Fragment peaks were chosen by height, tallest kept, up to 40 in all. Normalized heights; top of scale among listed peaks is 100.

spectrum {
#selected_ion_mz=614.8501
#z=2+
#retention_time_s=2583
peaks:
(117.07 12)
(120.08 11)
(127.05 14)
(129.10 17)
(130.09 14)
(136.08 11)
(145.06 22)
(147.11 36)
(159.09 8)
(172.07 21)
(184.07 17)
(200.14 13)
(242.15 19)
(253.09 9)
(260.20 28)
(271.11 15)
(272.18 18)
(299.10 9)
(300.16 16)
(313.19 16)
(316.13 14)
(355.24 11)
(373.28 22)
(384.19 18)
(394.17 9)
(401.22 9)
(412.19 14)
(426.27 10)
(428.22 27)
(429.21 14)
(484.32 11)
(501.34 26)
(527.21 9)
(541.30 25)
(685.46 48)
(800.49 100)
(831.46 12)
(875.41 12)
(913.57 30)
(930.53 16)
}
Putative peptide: GSGNLDAIQIIK (99%)
PTMs: none | Elemental formula: C53H93N15O18 | Calculated mass: 1227.6823 Da | Mass error: +2.7 ppm | Bonds covered: 8 of 11 | Measured neutral mass: 1227.686 Da
Ions assigned: 800.49 [y(7)] | 685.46 [y(6)] | 147.11 [y(1)] | 913.57 [y(8)] | 260.20 [y(2)] | 428.22 [internal DAIQ] | 501.34 [y(4)] | 373.28 [y(3)] | 145.06 [b(2)] | 172.07 [internal GN] | 242.15 [internal IQ] | 129.10 [y(1)-H2O] | 184.07 [b(3)-H2O] | 313.19 [internal AIQ] | 127.05 [b(2)-H2O] | 130.09 [y(1)-NH3] | 412.19 [b(5)-NH3] | 316.13 [b(4)] | 429.21 [b(5)] | 117.07 [a(2)] | 484.32 [y(4)-NH3] | 355.24 [internal IQI] | 426.27 [internal AIQI] | 527.21 [b(6)-NH3] | 401.22 [a(5)] | 299.10 [b(4)-NH3]

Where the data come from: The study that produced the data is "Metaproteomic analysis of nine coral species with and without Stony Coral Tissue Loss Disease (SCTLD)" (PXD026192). Sample details: organism: Pseudodiploria strigosa; material: coral nubbin (tissue with skeleton). Digestion enzyme: trypsin. Instrument = Orbitrap Fusion Lumos.